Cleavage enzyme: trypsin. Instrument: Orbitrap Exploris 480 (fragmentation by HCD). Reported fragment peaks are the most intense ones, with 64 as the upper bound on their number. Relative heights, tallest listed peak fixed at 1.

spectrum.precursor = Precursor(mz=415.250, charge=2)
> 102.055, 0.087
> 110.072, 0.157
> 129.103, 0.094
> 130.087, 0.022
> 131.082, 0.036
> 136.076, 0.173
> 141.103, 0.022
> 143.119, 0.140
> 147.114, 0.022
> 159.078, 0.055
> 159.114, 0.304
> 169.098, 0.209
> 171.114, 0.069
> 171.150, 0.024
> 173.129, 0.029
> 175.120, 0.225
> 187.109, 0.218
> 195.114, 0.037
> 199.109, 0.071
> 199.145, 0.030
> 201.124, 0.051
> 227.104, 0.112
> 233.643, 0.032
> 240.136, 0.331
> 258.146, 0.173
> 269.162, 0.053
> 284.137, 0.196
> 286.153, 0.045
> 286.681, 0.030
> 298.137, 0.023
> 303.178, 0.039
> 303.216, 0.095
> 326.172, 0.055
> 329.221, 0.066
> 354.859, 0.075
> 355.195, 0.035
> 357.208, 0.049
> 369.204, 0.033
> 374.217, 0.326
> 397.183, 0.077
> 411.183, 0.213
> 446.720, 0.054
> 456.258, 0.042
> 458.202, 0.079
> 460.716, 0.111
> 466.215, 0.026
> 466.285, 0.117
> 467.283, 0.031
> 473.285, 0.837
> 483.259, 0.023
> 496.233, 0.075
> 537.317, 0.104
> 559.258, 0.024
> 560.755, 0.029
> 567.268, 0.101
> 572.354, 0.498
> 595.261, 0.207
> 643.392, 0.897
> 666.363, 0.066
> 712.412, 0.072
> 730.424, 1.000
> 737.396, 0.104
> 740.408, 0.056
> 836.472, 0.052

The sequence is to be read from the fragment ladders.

Converting the precursor at m/z 415.250 (2+) to neutral mass gives 828.485 Da.

y ions read from the C-terminal end; the starting point is water plus a proton (19.018):
y1 175.120: +156.102 = R
y2 303.178: +128.058 = Q
y3 374.217: +71.039 = A
y4 473.285: +99.068 = V
y5 572.354: +99.069 = V
y6 643.392: +71.038 = A
y7 730.424: +87.032 = S
Last y ion to whole peptide (MH+): 99.07 = V

b ladder, read from the N-terminal end, beginning with a proton (1.007):
b2 187.109: +186.102 = a gap consistent with S + V
b3 258.146: +71.037 = A

With a calculated mass of 828.482 Da, VSAVVAQR is the matched peptide.

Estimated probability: 99%
What each peak is:
y7 730.424
y6 643.392
y4 473.285
y5 572.354
b3-H2O 240.136
y3 374.217
a2 159.114
y1 175.120
b2 187.109
b2-H2O 169.098
b3 258.146
internal AV-CO 143.119
y7-H2O 712.412
internal AV 171.114
internal SA 159.078
y2-NH3 286.153
y4-NH3 456.258
y2 303.178
internal SA-CO 131.082
internal VV 199.145
y5 2+ 286.681
internal VV-CO 171.150